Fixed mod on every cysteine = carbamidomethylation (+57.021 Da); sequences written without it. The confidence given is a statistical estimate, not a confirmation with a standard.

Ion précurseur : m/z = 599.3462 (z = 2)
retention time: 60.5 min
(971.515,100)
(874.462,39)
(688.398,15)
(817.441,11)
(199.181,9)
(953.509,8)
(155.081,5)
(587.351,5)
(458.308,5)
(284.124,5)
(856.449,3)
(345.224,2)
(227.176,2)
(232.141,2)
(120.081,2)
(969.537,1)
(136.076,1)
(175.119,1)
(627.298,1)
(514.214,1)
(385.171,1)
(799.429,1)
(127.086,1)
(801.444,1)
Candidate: LLPGETELLGR (0.99)
Mods: none | Calculated mass: 1196.6765 Da | Precursor neutral mass: 1196.678 Da
Fragment assignments: 127.086 internal-PG-CO; 155.081 internal-PG; 175.119 y1; 199.181 a2; 227.176 b2; 232.141 y2; 284.124 internal-PGE; 345.224 y3; 385.171 internal-PGET; 458.308 y4; 514.214 internal-PGETE; 587.351 y5; 627.298 internal-PGETEL; 688.398 y6; 799.429 y7-H2O; 817.441 y7; 856.449 y8-H2O; 874.462 y8; 953.509 y9-H2O; 971.515 y9

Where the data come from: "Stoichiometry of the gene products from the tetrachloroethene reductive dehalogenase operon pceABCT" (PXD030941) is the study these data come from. Proteins were digested with trypsin. The instrument was Orbitrap Exploris 480.